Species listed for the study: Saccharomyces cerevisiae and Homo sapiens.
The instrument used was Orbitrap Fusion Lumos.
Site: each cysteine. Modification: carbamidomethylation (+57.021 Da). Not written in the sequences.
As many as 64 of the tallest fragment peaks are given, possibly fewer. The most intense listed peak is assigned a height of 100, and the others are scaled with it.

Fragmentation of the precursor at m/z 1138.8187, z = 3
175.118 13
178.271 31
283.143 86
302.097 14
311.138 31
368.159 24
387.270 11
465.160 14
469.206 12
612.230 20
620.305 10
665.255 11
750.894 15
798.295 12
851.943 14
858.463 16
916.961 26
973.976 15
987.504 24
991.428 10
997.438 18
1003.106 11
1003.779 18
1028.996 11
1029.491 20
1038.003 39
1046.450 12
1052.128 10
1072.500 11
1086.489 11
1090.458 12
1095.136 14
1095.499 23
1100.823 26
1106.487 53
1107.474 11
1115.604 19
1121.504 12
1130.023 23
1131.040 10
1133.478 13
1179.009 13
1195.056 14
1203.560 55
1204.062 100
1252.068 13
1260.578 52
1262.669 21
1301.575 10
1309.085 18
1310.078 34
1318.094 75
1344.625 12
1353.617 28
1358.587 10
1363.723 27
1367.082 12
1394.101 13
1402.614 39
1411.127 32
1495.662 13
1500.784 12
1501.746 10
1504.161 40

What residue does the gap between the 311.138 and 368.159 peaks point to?
Between the peaks lies a gap of 57.021, matching glycine (G), for which the residue mass is 57.021.

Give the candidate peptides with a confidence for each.
FYGEDANNFS[Phospho]DQDETTHTFKEENVELVR [near certain, 98%]

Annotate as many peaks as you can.
y1 175.118, a2 283.143, internal GED 302.097, b2 311.138, b3 368.159, y3 387.270, internal YGED 465.160, internal ETTH 469.206, b5 612.230, b6-H2O 665.255, y12²⁺ 750.894, y14²⁺ 851.943, y7 858.463, y16²⁺ 973.976, y8 987.504, y17-H2O²⁺ 1028.996, y17-NH3²⁺ 1029.491, y17²⁺ 1038.003, y18-H2O²⁺ 1086.489, y18²⁺ 1095.499, y9 1115.604, y19-H3PO4²⁺ 1130.023, y19²⁺ 1179.009, y20-H3PO4²⁺ 1203.560, y20-H3PO4²⁺ 13C 1204.062, y21-H3PO4²⁺ 1260.578, y10 1262.669, y11 1363.723, y12 1500.784

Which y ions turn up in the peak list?
y1, y3, y7, y8, y9, y10, y11, y12, y14, y16, y17, y18 and y19.

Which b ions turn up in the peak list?
b2, b3 and b5.

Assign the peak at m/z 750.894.
At m/z 750.894: y12²⁺, corresponding to the last 12 residues (HTFKEENVELVR), charge 2+.

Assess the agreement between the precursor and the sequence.
Since the calculated m/z is 1138.8193, the error works out to -0.5 ppm.